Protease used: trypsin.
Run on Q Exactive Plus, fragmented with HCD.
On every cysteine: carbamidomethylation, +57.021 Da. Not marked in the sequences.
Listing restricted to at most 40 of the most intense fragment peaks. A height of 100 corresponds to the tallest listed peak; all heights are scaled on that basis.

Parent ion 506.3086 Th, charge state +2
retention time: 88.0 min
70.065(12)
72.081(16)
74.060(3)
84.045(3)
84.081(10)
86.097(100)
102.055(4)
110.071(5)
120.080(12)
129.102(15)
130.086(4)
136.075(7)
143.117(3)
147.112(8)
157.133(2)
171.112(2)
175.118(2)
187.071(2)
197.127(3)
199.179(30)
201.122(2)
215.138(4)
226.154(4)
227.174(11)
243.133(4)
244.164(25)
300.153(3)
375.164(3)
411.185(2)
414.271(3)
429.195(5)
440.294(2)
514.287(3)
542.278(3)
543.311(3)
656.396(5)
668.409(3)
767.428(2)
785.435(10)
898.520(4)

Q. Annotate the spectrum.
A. y(1) at 147.112, y(2) at 244.164, y(4) at 414.271, y(5) at 543.311, y(6) at 656.396, y(7) at 785.435, y(8) at 898.520, b(2) at 227.174, y(1)-H2O at 129.102, y(1)-NH3 at 130.086, y(2)-H2O at 226.154, y(7)-H2O at 767.428, a(2) at 199.179, internal-GL-CO at 143.117, internal-GL at 171.112, internal-EG at 187.071, internal-LE-CO at 215.138, internal-LE at 243.133, internal-IEG at 300.153, internal-EIEG at 429.195, imm. P at 70.065, imm. E-H2O at 84.045, imm. K-NH3 at 84.081, imm. L/I at 86.097, imm. E at 102.055

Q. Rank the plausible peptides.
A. ILEIEGLPK - very strong

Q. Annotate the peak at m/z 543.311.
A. Identity of m/z 543.311: y(5) - the last 5 residues (EGLPK), charge 1+.

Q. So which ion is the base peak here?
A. The ion at m/z 86.097 is imm. L/I, corresponding to the immonium ion of leucine or isoleucine.

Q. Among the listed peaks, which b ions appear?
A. b2.